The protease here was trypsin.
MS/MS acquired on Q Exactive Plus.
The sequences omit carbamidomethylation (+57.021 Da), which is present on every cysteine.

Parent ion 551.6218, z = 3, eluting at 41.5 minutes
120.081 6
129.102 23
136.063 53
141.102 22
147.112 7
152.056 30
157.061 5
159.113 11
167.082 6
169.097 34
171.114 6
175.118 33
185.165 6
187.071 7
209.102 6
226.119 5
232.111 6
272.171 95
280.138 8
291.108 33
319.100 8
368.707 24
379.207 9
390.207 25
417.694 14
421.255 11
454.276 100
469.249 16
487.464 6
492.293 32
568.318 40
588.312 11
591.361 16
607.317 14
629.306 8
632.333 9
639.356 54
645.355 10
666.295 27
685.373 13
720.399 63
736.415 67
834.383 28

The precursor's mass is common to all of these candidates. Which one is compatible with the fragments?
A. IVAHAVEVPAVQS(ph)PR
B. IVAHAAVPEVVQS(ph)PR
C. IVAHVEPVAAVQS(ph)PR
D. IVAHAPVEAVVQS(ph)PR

Answer: A

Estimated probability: 99%
Matched peaks: 175.118 is y1; 272.171 is y2; 666.295 is y5; 834.383 is y7; 417.694 is y7^2; 421.255 is b4; 492.293 is b5; 591.361 is b6; 720.399 is b7; 469.249 is y4-98; 568.318 is y5-98; 639.356 is y6-98; 736.415 is y7-98; 368.707 is y7-98^2; 185.165 is a2; 141.102 is PA-28 internal; 169.097 is PA internal; 171.114 is VA internal; 209.102 is AH internal; 280.138 is AHA internal; 379.207 is VAHA internal